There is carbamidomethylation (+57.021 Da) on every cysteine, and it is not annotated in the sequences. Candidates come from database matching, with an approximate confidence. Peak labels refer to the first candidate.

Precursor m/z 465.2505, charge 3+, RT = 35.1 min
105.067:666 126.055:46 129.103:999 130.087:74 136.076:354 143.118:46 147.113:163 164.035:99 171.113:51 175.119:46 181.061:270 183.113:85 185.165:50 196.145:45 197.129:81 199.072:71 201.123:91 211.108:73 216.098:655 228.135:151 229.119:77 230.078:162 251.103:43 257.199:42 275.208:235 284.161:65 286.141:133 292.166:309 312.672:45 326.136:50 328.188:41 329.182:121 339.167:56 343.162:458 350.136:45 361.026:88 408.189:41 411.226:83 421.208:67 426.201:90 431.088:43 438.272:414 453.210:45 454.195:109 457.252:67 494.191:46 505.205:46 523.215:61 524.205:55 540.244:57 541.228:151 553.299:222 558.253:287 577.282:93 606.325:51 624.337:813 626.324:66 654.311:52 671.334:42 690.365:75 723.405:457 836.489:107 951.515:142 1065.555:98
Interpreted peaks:
m/z 147.113: y1 +K
m/z 275.208: y2 +K
m/z 438.272: y3 +Y
m/z 553.299: y4 +D
m/z 624.337: y5 +A
m/z 312.672: y5++
m/z 723.405: y6 +V
m/z 836.489: y7 +L
m/z 951.515: y8 +D
m/z 1065.555: y9 +N
m/z 216.098: b2 +SQ
m/z 329.182: b3 +L
m/z 558.253: b5 +ND
m/z 671.334: b6 +L
m/z 129.103: y1-H2O
m/z 130.087: y1-NH3
m/z 257.199: y2-H2O
m/z 606.325: y5-H2O
m/z 199.072: b2-NH3
m/z 426.201: b4-NH3
m/z 540.244: b5-H2O
m/z 541.228: b5-NH3
m/z 654.311: b6-NH3
m/z 143.118: int. VA-CO
m/z 171.113: int. VA
m/z 201.123: int. DL-CO
m/z 228.135: int. LN
m/z 229.119: int. DL
m/z 230.078: int. ND
m/z 286.141: int. VAD
m/z 292.166: int. YK
m/z 328.188: int. DLV
m/z 343.162: int. LND
m/z 350.136: int. ADY
m/z 136.076: immonium Y
Peptide: SQLNDLVADYKK
Reliability: firm, 99%
PTMs: none | Formula: C61H100N16O21 | Calculated mass: 1392.7249 Da | Intensity explained: 73% | Backbone bonds with an ion: 10 of 11 | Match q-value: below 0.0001 | Species: Gibberella zeae | Observed mass: 1392.730 Da

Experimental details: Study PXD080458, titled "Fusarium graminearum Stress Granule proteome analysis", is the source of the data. Species: Fusarium graminearum. The sample: extract: stress granule-enriched fraction. Protease used: trypsin. The instrument in this experiment was Q Exactive.